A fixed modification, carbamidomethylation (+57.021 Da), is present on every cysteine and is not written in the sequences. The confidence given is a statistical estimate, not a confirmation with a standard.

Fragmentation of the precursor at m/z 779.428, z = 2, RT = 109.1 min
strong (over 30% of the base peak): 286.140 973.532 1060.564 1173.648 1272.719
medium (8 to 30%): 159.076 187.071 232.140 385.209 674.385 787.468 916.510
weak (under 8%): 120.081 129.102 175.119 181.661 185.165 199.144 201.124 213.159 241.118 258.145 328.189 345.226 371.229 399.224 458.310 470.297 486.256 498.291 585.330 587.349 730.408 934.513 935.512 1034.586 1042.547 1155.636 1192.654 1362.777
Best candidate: DAVVLSGELSELLGR
Confidence in the match: very strong
Lower-ranked matches: none
Mods: none; Chemical formula: C67H116N18O24; Explained intensity: 89%; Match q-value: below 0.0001; Protein's organism: Mycobacterium tuberculosis; Order taken from the database: D1-A2
Labelled peaks: {"a2": 159.076, "y1": 175.119, "internal-VL-CO": 185.165, "b2": 187.071, "internal-VV": 199.144, "internal-LS": 201.124, "internal-VL": 213.159, "y2": 232.140, "a3": 258.145, "b3": 286.140, "y3": 345.226, "b4": 385.209, "y4": 458.310, "a5": 470.297, "b5": 498.291, "b6": 585.330, "y5": 587.349, "y6": 674.385, "y7": 787.468, "y8": 916.510, "y9": 973.532, "y10-H2O": 1042.547, "y10": 1060.564, "y11-H2O": 1155.636, "y11": 1173.648, "y12": 1272.719}

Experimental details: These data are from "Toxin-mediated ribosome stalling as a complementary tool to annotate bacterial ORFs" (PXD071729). Organism of origin: Mycobacterium tuberculosis H37Rv. Peptides were produced with trypsin as the protease. MS used: Orbitrap Eclipse.